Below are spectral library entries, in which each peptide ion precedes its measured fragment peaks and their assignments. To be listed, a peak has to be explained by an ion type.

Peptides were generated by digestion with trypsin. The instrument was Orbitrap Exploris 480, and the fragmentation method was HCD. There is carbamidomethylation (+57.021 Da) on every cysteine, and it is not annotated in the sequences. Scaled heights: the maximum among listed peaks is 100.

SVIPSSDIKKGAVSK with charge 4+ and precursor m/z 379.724
717.463 [5.5%] [y7]
608.849 [49.0%] [y12++]
599.840 [4.0%] [y12-H2O++]
589.368 [12.0%] [y6]
560.322 [37.9%] [y11++]
551.316 [4.7%] [y11-H2O++]
516.806 [11.3%] [y10++]
461.271 [11.9%] [y5]
415.775 [20.0%] [y8++]
406.235 [66.4%] [y12+++]
387.151 [21.4%] [internal PSSD]
295.187 [5.3%] [y6++]
277.520 [4.1%] [y8+++]
234.145 [11.5%] [y2]
187.107 [35.3%] [b2]
185.092 [7.6%] [internal PS]
159.113 [100.0%] [a2]
157.097 [5.6%] [internal PS-CO]
147.113 [13.3%] [y1]
130.087 [6.6%] [y1-NH3]
129.102 [46.6%] [y1-H2O]
ID confidence: very strong, 99%